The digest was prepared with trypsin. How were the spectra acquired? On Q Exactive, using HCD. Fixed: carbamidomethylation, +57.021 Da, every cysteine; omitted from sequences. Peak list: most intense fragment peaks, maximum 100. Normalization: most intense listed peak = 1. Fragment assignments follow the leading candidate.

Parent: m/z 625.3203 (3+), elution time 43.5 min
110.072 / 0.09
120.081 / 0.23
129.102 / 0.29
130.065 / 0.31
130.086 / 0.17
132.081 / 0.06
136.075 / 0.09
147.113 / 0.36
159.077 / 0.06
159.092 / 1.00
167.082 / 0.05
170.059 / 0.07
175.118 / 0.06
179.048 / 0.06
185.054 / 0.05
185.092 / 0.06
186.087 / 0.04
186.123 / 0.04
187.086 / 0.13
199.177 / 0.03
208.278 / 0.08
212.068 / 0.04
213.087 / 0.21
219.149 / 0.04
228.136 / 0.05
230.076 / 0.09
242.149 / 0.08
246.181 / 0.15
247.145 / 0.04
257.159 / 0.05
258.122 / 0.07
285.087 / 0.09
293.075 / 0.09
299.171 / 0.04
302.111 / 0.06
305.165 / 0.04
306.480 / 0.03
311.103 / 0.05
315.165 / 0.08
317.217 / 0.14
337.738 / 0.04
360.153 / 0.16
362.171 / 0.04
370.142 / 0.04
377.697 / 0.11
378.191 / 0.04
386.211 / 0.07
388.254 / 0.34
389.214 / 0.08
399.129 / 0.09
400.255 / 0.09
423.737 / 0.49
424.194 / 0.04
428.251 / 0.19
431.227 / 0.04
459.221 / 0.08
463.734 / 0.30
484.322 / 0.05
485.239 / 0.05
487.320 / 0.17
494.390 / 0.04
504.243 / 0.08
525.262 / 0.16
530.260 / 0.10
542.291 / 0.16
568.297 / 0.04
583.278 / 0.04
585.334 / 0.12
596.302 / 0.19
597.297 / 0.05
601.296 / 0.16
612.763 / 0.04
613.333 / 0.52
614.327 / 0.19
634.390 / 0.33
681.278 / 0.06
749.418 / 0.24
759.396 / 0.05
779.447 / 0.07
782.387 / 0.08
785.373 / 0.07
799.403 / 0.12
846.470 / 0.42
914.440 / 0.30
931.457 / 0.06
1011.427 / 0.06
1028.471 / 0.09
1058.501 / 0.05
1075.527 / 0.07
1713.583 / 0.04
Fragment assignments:
y1 +K: 147.113
y2 +V: 246.181
y3 +A: 317.217
y4 +A: 388.254
y5 +V: 487.320
y6 +F: 634.390
y7 +D: 749.418
y8 +P: 846.470
y8^2+: 423.737
y10 +DN: 1075.527
b2 +KG: 186.123
b3 +E: 315.165
b4 +I: 428.251
b5 +N: 542.291
b6 +A: 613.333
b7 +W: 799.403
b8 +D: 914.440
b9 +N: 1028.471
y1-H2O: 129.102
y1-NH3: 130.086
y10-NH3: 1058.501
b5-NH3: 525.262
b6-NH3: 596.302
b7-NH3: 782.387
a4: 400.255
a6: 585.334
internal-PD-CO: 185.092
internal-NA: 186.087
internal-PD: 213.087
internal-FV-CO: 219.149
internal-DN: 230.076
internal-VAA: 242.149
internal-FV: 247.145
internal-AW: 258.122
internal-INA: 299.171
internal-WD: 302.111
internal-PDF: 360.153
internal-DFV: 362.171
internal-FVAA: 389.214
internal-PDFV: 459.221
internal-PDFVA: 530.260
internal-PDFVAA: 601.296
immonium F: 120.081
immonium W: 159.092
Best hit: KGEINAWDNPDFVAAVK, 99%
Modified residues: none; Molecular formula: C85H128N22O26; Cleavages seen: 15 of 16; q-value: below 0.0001; Measured neutral mass: 1872.939 Da; Order not shown by the fragments: K1-G2